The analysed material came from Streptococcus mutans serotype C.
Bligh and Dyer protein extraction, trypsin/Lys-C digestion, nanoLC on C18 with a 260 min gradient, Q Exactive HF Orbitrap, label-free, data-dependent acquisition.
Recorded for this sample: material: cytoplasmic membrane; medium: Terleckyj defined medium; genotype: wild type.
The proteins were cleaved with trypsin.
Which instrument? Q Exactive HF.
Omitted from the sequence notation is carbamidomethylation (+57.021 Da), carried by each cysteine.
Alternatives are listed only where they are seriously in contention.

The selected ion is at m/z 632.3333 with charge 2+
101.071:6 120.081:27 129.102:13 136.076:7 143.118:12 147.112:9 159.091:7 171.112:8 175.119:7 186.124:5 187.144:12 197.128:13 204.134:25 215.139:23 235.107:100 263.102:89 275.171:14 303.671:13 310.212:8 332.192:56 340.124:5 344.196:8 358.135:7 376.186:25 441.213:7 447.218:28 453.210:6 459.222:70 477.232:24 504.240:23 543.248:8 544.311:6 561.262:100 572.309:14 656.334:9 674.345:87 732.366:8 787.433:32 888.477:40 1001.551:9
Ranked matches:
1. DFLTILGGN[Deamidated]GAGK: 0.99
PTMs: deamidation on N9
Molecular formula: C56H90N14O19
Theoretical neutral mass: 1262.6507 Da
Cleavages seen: 11 of 12
Neutral mass: 1262.652 Da
Stretches of unproven order: D1-F2
Assignments: imm(F) = 120.081; y1-H2O = 129.102; LG-CO internal = 143.118; y1 = 147.112; LG internal = 171.112; y2-H2O = 186.124; LT-CO internal = 187.144; LT-H2O internal = 197.128; y2 = 204.134; LT internal = 215.139; a2 = 235.107; b2 = 263.102; y3 = 275.171; y4 = 332.192; b3 = 376.186; y5 = 447.218; b4-H2O = 459.222; b4 = 477.232; y6 = 504.240; y7 = 561.262; b5-H2O = 572.309; y8 = 674.345; y9 = 787.433; y10 = 888.477; y11 = 1001.551